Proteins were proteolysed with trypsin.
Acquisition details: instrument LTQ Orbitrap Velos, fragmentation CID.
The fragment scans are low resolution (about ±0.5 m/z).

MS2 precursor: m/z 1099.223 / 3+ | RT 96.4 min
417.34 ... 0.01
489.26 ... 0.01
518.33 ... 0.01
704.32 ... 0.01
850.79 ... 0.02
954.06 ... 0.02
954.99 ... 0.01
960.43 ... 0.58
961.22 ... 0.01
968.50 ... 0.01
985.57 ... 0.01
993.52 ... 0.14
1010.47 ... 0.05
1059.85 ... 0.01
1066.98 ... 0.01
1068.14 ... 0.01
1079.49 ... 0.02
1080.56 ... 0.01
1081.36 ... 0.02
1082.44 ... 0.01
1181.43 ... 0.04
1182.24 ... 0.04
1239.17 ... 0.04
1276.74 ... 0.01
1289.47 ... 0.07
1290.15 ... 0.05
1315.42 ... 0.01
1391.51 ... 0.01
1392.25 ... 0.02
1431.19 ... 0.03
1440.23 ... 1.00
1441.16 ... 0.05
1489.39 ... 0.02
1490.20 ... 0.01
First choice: AFVVPGFTDADGVGYVAQGEGVLTVIEN(deam)GEKR [40%]
Peak assignments:
* 960.43 = y28^3+
* 993.52 = y29^3+
* 1181.43 = y23^2+
* 1239.17 = y24^2+
* 1289.47 = y25^2+
* 1431.19 = y28-H2O^2+
* 1440.23 = y28^2+